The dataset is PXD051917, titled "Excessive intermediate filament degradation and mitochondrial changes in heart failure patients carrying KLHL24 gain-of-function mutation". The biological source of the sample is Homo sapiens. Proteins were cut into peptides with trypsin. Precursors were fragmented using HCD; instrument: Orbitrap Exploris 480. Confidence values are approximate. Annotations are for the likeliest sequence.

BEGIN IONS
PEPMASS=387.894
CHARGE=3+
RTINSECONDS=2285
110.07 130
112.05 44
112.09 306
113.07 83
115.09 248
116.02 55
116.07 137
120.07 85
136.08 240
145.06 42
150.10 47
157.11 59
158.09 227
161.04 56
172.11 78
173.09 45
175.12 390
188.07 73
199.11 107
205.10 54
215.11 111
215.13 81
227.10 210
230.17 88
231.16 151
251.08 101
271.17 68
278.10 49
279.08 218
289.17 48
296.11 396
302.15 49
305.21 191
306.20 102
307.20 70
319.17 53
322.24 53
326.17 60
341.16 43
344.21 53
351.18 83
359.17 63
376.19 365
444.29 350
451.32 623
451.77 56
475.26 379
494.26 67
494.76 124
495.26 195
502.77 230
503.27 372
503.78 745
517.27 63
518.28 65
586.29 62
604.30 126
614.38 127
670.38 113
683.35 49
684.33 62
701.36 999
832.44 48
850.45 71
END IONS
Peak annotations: y1 at 175.12 | y3 at 319.17 | y4 at 376.19 | y5 at 475.26 | y6 at 604.30 | y7 at 701.36 | y7++ at 351.18 | b1++ at 231.16 | b3++ at 344.21 | y1-H2O at 157.11 | y1-NH3 at 158.09 | y2-NH3 at 215.11 | y3-NH3 at 302.15 | y4-NH3 at 359.17 | y6-H2O at 586.29 | y7-H2O at 683.35 | y7-NH3 at 684.33 | b2-NH3++ at 271.17 | b3-NH3 at 670.38 | internal PEV at 326.17 | immonium R-NH3 at 112.09 | tag ion at 305.21
Hits:
1. (tmtpro)-RPEVGSGR | almost certain, 99%
Modifications: a TMTpro tag on the N-terminus
Monoisotopic mass: 1160.6587 Da
Bond coverage: 6 of 7
From protein: F-box/WD repeat-containing protein 8 (FBXW8, Q8N3Y1)
Protein's organism: Homo sapiens
Measured neutral mass: 1160.660 Da